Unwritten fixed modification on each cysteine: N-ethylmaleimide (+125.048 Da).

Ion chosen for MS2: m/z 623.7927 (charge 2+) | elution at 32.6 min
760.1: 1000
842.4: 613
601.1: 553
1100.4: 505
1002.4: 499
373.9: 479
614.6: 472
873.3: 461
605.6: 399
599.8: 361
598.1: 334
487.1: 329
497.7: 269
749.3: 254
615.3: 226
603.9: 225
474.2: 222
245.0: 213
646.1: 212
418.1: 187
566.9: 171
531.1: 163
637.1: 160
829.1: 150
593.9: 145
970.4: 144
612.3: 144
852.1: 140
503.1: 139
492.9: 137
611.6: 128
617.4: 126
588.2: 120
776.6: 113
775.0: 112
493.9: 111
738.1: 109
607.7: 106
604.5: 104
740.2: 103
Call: DEEINDIDGVK - 99%
Mods: none; Chemical formula: C51H83N13O23; Error: -1.3 ppm; Backbone bonds with an ion: 7 of 10; Observed mass: 1245.571 Da; Stretches of unproven order: D1-E2, D8-V10
Annotated peaks: b2+ (245.0); b3+ (373.9); y4+ (418.1); b4+ (487.1); y5+ (531.1); b5+ (601.1); precursor-H2O++ (614.6); y6+ (646.1); y7+ (760.1); b7+ (829.1); y8+ (873.3); y9+ (1002.4); b10+ (1100.4)

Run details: The sample was digested using trypsin. The measurements used Orbitrap Fusion Lumos as the mass spectrometer and CID for fragmentation. Fragment masses are of low resolution, good to about 0.5 m/z.